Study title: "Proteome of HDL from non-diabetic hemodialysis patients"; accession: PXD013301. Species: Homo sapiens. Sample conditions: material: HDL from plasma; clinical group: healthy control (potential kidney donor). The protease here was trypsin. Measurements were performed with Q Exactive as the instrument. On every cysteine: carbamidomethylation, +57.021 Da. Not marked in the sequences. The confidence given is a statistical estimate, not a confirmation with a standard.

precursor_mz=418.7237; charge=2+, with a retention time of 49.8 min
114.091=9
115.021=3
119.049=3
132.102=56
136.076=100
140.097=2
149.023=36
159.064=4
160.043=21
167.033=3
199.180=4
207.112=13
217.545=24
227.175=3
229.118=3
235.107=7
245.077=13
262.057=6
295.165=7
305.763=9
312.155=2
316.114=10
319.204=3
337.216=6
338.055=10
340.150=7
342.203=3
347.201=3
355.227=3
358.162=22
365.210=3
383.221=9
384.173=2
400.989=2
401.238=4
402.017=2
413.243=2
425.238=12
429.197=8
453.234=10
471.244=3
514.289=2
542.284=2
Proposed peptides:
1) EDLIAYL (95%)
Molecular formula: C39H61N7O13
Monoisotopic mass: 835.4327 Da
Mass error: +0.1 ppm
Explained intensity: 58%
Cleavages seen: 5 of 6
Termini: one end was not made by the enzyme
Peaks accounted for: 114.09 -> y1-H2O, 132.10 -> y1, 136.08 -> immonium Y, 199.18 -> internal-LI-CO, 207.11 -> internal-AY-CO, 227.18 -> internal-LI, 229.12 -> internal-DL, 235.11 -> internal-AY, 245.08 -> b2, 295.17 -> y2, 340.15 -> b3-H2O, 342.20 -> internal-DLI, 358.16 -> b3, 453.23 -> b4-H2O, 471.24 -> b4, 514.29 -> a5, 542.28 -> b5